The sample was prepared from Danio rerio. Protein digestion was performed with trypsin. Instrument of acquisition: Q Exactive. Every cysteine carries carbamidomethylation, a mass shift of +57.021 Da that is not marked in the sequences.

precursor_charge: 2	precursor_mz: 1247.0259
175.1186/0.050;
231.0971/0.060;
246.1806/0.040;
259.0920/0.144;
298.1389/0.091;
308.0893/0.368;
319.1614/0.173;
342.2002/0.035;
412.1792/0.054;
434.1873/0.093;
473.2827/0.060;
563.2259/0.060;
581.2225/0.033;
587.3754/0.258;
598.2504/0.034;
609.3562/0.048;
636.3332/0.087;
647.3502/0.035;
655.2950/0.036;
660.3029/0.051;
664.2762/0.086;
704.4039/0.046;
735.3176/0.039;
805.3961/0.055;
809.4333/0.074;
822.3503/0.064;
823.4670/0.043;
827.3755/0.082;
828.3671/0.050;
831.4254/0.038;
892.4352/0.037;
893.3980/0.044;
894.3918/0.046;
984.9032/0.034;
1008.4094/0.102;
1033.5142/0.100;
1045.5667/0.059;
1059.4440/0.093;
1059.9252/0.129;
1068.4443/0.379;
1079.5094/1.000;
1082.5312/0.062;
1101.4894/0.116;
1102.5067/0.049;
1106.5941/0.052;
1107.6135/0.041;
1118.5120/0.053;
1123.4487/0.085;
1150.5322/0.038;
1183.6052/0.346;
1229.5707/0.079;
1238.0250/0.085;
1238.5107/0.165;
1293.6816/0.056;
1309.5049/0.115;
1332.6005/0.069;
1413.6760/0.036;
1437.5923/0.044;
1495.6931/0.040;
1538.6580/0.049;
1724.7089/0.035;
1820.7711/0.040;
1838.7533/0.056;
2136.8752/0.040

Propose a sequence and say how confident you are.
EEVPAENGETKADDDASATEDGDK
Confidence: secure, 99%

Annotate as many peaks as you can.
231.0971 a(2); 259.0920 b(2); 298.1389 PAE internal; 319.1614 y(3); 434.1873 y(4); 563.2259 y(5); 598.2504 PAENGE internal; 655.2950 b(6); 664.2762 y(6); 735.3176 y(7); 822.3503 y(8); 893.3980 y(9); 1008.4094 y(10); 1059.4440 y(21)-18(2+); 1059.9252 y(21)-17(2+); 1068.4443 y(21)(2+); 1123.4487 y(11); 1238.0250 p-18(2+); 1238.5107 p-17(2+); 1309.5049 y(13); 1437.5923 y(14); 1538.6580 y(15); 1724.7089 y(17); 1820.7711 y(18)-18; 1838.7533 y(18)

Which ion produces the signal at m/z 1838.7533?
At m/z 1838.7533 the ion is y(18), which denotes the last 18 residues (NGETKADDDASATEDGDK), charge 1+.

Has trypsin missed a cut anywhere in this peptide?
The enzyme failed to cut after K11, giving a count of 1.

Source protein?
Non-histone chromosomal protein HMG-like (hmgn1b, A0A0R4IBX9), residues 59 to 82.